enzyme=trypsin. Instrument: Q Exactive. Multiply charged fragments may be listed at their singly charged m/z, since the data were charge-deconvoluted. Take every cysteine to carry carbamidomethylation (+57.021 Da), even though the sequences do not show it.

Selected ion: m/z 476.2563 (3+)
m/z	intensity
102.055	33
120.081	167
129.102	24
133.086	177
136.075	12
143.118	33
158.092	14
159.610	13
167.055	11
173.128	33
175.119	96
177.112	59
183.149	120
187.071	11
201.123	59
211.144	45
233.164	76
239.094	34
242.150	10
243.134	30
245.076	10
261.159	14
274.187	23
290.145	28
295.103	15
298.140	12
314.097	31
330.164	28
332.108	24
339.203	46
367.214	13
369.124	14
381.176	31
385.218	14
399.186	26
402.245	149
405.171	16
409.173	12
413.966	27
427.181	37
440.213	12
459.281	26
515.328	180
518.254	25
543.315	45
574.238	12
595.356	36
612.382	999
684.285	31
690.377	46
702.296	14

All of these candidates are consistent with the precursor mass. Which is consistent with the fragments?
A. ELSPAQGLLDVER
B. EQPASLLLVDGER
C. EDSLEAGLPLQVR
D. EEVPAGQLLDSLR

Option: C; peptide: EDSLEAGLPLQVR. Matched fragment ions of the b and y series: 4 for A, 1 for B, 9 for C and 1 for D.

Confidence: 99%
Identified fragments: y5 at 612.382, y4 at 515.328, y3 at 402.245, internal LP-CO at 183.149, y1 at 175.119, internal SL at 201.123, internal PLQ at 339.203, internal LP at 211.144, b4-H2O at 427.181, y5-NH3 at 595.356, internal SL-CO at 173.128, a1 at 102.055, b3-H2O at 314.097, b7-H2O at 684.285, internal LE at 243.134, internal SLE at 330.164, b3 at 332.108, y2 at 274.187, y3-NH3 at 385.218, y1-NH3 at 158.092, b7 at 702.296, b5 at 574.238, b2 at 245.076, internal LQ at 242.150